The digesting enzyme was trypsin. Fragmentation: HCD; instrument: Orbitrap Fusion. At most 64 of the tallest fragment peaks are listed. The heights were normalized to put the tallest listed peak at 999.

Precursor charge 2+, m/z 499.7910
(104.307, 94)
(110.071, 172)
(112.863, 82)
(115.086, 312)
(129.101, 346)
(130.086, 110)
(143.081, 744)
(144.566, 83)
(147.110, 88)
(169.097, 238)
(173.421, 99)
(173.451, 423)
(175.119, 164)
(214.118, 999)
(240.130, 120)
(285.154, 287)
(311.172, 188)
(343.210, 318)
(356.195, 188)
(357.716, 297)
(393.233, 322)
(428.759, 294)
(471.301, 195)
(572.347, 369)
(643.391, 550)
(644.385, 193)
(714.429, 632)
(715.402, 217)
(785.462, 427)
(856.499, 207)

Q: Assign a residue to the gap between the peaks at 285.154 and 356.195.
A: Taking the difference yields 71.041, in agreement with alanine (A), residue mass 71.037.

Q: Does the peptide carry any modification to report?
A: No modification to report.

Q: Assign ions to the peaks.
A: [(175.119, "y_1 +R"), (343.210, "y_3 +PA"), (471.301, "y_4 +K"), (572.347, "y_5 +T"), (643.391, "y_6 +A"), (714.429, "y_7 +A"), (357.716, "y_7²⁺"), (785.462, "y_8 +A"), (393.233, "y_8²⁺"), (856.499, "y_9 +A"), (428.759, "y_9²⁺"), (143.081, "b_2 +AA"), (214.118, "b_3 +A"), (285.154, "b_4 +A"), (356.195, "b_5 +A"), (115.086, "a_2"), (169.097, "internal PA")]

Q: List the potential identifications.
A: AAAAAATKPAR
Probability: 0.99

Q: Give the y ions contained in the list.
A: y1, y3, y4, y5, y6, y7, y8 and y9.

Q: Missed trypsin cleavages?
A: Zero missed sites.

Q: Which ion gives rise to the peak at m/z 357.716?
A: That peak, m/z 357.716, is y_7²⁺: the last 7 residues (AATKPAR), charge 2+.